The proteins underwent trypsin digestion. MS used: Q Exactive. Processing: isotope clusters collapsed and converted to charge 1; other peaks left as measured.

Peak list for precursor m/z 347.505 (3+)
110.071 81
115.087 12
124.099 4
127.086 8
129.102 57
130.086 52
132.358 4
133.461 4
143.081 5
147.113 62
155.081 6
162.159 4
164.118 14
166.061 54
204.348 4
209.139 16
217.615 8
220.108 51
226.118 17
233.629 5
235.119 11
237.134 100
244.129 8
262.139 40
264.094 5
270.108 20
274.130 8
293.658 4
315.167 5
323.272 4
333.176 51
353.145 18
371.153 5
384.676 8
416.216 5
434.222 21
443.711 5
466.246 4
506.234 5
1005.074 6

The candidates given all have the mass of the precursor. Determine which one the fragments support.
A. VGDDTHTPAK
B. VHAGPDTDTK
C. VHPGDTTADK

The answer is C.

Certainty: high
Fragment ions: y1 147.113, y2 262.139, y3 333.176, y4 434.222, y4(2+) 217.615, b2 237.134, b5 506.234, y1-H2O 129.102, y1-NH3 130.086, y2-H2O 244.129, y3-H2O 315.167, y4-H2O 416.216, a2 209.139, int. PG-CO 127.086, int. PG 155.081, int. HP 235.119, int. PGD 270.108, int. PGDT 371.153, imm(H) 110.071